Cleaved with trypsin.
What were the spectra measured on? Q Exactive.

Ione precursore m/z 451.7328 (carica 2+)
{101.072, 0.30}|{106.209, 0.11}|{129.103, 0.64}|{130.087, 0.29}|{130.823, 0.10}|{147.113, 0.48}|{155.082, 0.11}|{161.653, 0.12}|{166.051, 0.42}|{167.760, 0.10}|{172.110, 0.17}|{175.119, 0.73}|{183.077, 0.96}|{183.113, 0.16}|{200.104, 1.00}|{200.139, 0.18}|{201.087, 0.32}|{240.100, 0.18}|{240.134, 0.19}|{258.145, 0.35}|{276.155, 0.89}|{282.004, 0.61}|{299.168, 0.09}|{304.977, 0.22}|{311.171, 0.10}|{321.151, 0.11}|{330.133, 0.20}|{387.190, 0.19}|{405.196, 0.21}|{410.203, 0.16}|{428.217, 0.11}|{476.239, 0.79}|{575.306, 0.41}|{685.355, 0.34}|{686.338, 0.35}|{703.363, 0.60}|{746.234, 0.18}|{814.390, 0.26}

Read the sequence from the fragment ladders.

The 2+ precursor ion, m/z 451.7328, has neutral mass 901.451 Da.

y-ion series, C-terminus onward, starting at 19.018 (water plus a proton):
y1 147.113: +128.095 = K
y2 276.155: +129.042 = E
y3 405.196: +129.041 = E
y4 476.239: +71.043 = A
y5 575.306: +99.067 = V
y6 703.363: +128.057 = Q
Between the last y ion and the whole peptide (MH+): 199.10 = possibly A + Q

Combined: [gap 199.10]QVAEEK. These steps give only the mass of each gap.

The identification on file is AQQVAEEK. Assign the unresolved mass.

AQ weighs 199.096, for the gap of 199.10.
The peptide's calculated mass is 901.451 Da.

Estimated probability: 0.99
Peak assignments: y1 at 147.113; y2 at 276.155; y3 at 405.196; y4 at 476.239; y5 at 575.306; y6 at 703.363; b2 at 200.104; y1-H2O at 129.103; y1-NH3 at 130.087; y2-H2O at 258.145; y3-H2O at 387.190; y6-H2O at 685.355; y6-NH3 at 686.338; y7-NH3 at 814.390; b2-NH3 at 183.077; b4-NH3 at 410.203; a2 at 172.110; int(AE) at 201.087; int(AEE) at 330.133; int(QVAE) at 428.217; immonium Q at 101.072